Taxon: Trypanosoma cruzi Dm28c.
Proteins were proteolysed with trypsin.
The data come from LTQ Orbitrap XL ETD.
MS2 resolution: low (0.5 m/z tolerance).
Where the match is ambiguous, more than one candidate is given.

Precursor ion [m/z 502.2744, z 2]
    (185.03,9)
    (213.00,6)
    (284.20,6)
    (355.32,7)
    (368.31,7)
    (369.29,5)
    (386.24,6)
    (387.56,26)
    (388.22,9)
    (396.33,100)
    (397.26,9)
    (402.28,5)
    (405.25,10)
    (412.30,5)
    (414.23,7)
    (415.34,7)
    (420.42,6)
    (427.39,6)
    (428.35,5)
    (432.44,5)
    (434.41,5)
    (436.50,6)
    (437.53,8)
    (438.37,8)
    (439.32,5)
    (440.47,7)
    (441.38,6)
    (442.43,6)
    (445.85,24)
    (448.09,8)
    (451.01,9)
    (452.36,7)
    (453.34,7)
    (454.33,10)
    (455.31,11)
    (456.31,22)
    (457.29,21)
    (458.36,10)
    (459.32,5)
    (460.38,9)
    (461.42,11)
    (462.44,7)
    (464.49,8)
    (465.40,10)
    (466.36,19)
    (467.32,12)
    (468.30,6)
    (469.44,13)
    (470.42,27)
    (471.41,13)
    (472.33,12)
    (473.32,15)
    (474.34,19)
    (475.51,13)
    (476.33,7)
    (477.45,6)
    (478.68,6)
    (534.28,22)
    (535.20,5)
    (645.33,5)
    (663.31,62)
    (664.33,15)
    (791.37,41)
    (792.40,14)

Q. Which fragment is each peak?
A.
y3 +TER: 405.25
y4 +E: 534.28
y5 +E: 663.31
y6 +K: 791.37
y6^2: 396.33
y7^2 +V: 445.85
b4: 470.42
y3-NH3: 388.22
y5-H2O: 645.33
b4-H2O: 452.36
y4 M+1: 535.20
y5 M+1: 664.33
y6 M+1: 792.40

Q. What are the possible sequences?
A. LVKEETER
Certainty: 99%

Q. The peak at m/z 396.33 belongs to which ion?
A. The ion y6^2 gives the peak at m/z 396.33; it corresponds to the last 6 residues (KEETER), charge 2+.

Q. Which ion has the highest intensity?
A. The identity of the m/z 396.33 peak is y6^2: the last 6 residues (KEETER), charge 2+.